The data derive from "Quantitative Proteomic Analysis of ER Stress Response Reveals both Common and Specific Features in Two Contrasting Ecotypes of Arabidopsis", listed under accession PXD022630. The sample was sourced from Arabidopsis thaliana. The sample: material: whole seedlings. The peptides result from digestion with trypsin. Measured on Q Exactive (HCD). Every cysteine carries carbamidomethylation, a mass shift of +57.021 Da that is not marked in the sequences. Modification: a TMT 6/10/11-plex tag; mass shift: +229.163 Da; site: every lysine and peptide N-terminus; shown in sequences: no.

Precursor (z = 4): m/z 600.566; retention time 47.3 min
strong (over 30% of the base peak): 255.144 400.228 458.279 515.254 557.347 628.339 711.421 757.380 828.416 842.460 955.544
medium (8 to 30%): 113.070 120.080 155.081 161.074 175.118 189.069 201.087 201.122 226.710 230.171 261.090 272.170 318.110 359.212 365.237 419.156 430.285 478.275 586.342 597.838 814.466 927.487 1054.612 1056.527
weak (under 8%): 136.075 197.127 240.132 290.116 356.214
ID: EVVPGMIVTGMEVAEIDGAPR
Certainty: very strong
Formula: C101[13C]4H176N25[15N]O33S2 | Monoisotopic mass: 2398.2439 Da | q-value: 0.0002 | Species: Arabidopsis thaliana | Residues whose order the peaks leave open: P4-G5, T9-M11, G18-A19
Fragment assignments:
y1: 175.118
y2: 272.170
y4: 400.228
y5: 515.254
y6: 628.339
y7: 757.380
y8: 828.416
y9: 927.487
y10: 1056.527
b1: 359.212
b2: 458.279
b3: 557.347
b5: 711.421
b6: 842.460
b7: 955.544
b8: 1054.612
y2-NH3: 255.144
a2: 430.285
a6: 814.466
int PG: 155.081
int GM-CO: 161.074
int GM: 189.069
int VP: 197.127
int AE: 201.087
int VT: 201.122
int ME: 261.090
int TGM: 290.116
int GME: 318.110
int TGME: 419.156
tag ion: 230.171